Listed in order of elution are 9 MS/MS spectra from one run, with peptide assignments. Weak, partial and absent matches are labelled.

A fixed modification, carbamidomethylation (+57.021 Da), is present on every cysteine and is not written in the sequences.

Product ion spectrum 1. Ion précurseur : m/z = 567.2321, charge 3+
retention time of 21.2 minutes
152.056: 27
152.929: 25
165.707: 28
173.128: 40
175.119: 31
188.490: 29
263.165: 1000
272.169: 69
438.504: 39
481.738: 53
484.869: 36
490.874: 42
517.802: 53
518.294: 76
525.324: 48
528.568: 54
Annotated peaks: y1 = 175.119, y2 = 272.169, y4 = 525.324, y4 2+ = 263.165
Possible peptides:
* LS[Phospho]GEHSESST[Phospho]PRPR - 25%
* LSGEHS[Phospho]ESST[Phospho]PRPR - 5%
* LSGEHSES[Phospho]ST[Phospho]PRPR - 5%
* LSGEHSESS[Phospho]T[Phospho]PRPR - 5%
* something unlisted - 60%
Positional isomers that this scan does not fully resolve.

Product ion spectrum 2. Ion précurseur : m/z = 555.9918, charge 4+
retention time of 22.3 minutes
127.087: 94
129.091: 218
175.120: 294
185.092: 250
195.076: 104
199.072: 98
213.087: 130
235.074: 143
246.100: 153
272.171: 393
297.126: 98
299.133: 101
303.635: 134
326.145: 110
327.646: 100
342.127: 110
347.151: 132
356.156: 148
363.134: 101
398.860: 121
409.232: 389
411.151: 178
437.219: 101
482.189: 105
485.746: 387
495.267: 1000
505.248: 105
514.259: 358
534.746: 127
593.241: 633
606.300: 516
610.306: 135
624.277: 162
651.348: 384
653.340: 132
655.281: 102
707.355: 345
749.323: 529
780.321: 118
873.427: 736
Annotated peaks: y1 = 175.120, y3 = 409.232, y5 = 610.306, y6 = 707.355, y12 2+ = 655.281, b3 = 326.145, b6 = 624.277, b7 2+ = 356.156, y8-H3PO4 = 873.427, y8-H3PO4 2+ = 437.219, y9-H3PO4 2+ = 485.746, y10-H3PO4 2+ = 514.259, y12-H3PO4 2+ = 606.300, b6-H2O 2+ = 303.635, b7-H2O 2+ = 347.151, b8-H2O = 780.321, internal-PS = 185.092, internal-PSN = 299.133
Possible peptides:
* HSTPSNSSNPSGPPS[Phospho]PNSPHR - 99%
Theoretical neutral mass: 2219.9345 Da
Precursor mass error: +1.6 ppm

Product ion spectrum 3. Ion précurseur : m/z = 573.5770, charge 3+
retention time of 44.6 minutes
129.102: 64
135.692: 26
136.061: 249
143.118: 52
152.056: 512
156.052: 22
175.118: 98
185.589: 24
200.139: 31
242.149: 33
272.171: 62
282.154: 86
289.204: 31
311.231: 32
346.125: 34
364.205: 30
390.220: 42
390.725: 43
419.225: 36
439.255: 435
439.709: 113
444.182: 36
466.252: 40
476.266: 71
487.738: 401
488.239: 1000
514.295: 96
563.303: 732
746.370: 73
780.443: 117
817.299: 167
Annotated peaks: y1 = 175.118, y2 = 272.171, y4 = 466.252, y5 = 563.303, y5 2+ = 282.154, b7-H3PO4 = 817.299, internal-SEE = 346.125
Possible peptides:
* S[Phospho]ESWSEELQPGHPR - 55%
* SES[Phospho]WSEELQPGHPR - 25%
* SESWS[Phospho]EELQPGHPR - 10%
Positional isomers that this scan does not fully resolve.

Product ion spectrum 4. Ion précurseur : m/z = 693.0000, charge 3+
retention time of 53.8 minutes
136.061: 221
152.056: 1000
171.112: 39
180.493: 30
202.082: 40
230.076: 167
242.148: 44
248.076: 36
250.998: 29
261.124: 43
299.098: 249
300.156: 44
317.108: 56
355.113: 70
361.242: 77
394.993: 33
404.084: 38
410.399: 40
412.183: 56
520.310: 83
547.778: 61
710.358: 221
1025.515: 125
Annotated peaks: y3 = 361.242, y9 = 1025.515, b2 = 230.076, b3 = 317.108, y10-H3PO4 2+ = 547.778, b3-H2O = 299.098, b4-H2O = 412.183, a2 = 202.082
Possible peptides:
* NDSLLQTLS[Phospho]PDSEHVTLK - 85%
* something unlisted - 15%
Theoretical neutral mass: 2075.9776 Da
Precursor mass error: +0.3 ppm

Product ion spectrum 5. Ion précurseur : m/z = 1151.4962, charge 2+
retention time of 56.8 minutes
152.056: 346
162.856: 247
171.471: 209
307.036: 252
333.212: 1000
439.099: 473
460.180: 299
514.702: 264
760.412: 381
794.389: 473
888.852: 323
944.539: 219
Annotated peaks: y3 = 333.212, y7 = 760.412, y9 = 944.539
Possible peptides:
* AGGAGFGT[Phospho]DGDDQEAINEAISVK - 60%
* something unlisted - 40%

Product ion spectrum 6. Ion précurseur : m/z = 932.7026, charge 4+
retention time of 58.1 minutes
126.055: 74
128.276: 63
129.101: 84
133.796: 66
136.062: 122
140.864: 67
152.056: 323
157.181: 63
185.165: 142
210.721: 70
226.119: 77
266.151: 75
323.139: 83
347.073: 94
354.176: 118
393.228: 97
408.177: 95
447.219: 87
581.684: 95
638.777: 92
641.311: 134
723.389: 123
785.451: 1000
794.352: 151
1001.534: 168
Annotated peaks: y7 = 785.451, y7 2+ = 393.228, y9 = 1001.534, y1-H2O = 129.101, a2 = 185.165, internal-PPA = 266.151, internal-PQQ = 354.176, internal-PVSELD = 641.311
Possible peptides:
* LVSPPASAAASSPSSSPS[Phospho]PQPVSELDLSSEPQQLTAK - 10%
* LVSPPASAAASS[Phospho]PSSSPSPQPVSELDLSSEPQQLTAK - 10%
* LVSPPASAAASSPSSS[Phospho]PSPQPVSELDLSSEPQQLTAK - 10%
* LVSPPASAAASSPSSSPSPQPVSELDLS[Phospho]SEPQQLTAK - 10%
* something unlisted - 60%
Positional isomers that this scan does not fully resolve.

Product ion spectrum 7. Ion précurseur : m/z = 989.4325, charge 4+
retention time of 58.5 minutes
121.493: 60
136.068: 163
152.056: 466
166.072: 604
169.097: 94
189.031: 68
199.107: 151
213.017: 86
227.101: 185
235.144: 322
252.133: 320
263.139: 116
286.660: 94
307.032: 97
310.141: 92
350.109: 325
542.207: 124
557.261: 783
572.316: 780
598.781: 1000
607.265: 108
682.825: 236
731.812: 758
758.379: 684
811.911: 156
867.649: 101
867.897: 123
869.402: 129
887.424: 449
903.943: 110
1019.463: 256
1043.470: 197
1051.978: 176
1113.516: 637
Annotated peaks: y5 = 572.316, y5 2+ = 286.660, y7 = 758.379, y8 = 887.424, y10 = 1113.516, y10 2+ = 557.261, y13 2+ = 731.812, b2 = 263.139, y8-H2O = 869.402, y11-H3PO4 2+ = 598.781, y13-H3PO4 2+ = 682.825, a2 = 235.144, internal-PA = 169.097, internal-EP-CO = 199.107, internal-EP = 227.101, internal-PAT[Phospho] = 350.109, internal-PEEGE = 542.207
Possible peptides:
* YVEPPEM[Oxidation]IGPM[Oxidation]RPEQFSDEVEPAT[Phospho]PEEGEPATQR - 60%
* something unlisted - 40%

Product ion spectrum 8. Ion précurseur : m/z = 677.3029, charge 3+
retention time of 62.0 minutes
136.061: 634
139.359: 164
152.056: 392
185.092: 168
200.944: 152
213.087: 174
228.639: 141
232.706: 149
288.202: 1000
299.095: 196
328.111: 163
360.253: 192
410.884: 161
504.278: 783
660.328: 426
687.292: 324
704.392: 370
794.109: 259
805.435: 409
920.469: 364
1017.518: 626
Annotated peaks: y2 = 288.202, y4 = 504.278, y6 = 704.392, y7 = 805.435, y8 = 920.469, y9 = 1017.518, b4-H3PO4 = 299.095, b8-H3PO4 = 687.292, internal-DP-CO = 185.092, internal-DP = 213.087, internal-DPD = 328.111
Possible peptides:
* GS[Phospho]GDTSSLIDPDTSLSELR - 50%
* GSGDTSS[Phospho]LIDPDTSLSELR - 15%
* GSGDTS[Phospho]SLIDPDTSLSELR - 15%
* GSGDT[Phospho]SSLIDPDTSLSELR - 10%
Positional isomers that this scan does not fully resolve.

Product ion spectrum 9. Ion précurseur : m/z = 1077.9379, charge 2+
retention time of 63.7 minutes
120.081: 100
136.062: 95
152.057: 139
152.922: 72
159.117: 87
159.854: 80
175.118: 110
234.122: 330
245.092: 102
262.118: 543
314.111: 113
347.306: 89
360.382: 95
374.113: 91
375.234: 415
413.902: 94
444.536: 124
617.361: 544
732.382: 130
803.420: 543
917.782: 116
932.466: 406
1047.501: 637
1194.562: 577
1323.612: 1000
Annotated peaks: y1 = 175.118, y3 = 375.234, y5 = 617.361, y6 = 732.382, y7 = 803.420, y8 = 932.466, y9 = 1047.501, y10 = 1194.562, y11 = 1323.612, b2 = 262.118, b2-NH3 = 245.092, a2 = 234.122, imm(F) = 120.081
Possible peptides:
* NFS[Phospho]CGSVEFDEADLESLR - 55%
* NFSCGS[Phospho]VEFDEADLESLR - 45%
Positional isomers that this scan does not fully resolve.

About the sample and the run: Derived from Homo sapiens. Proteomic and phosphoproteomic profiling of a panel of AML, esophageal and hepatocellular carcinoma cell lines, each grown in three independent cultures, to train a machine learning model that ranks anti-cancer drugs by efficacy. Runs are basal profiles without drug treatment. Conditions of this sample: material: cancer cell line. Proteins were cut into peptides with trypsin. Measurements were performed with Q Exactive Plus as the instrument.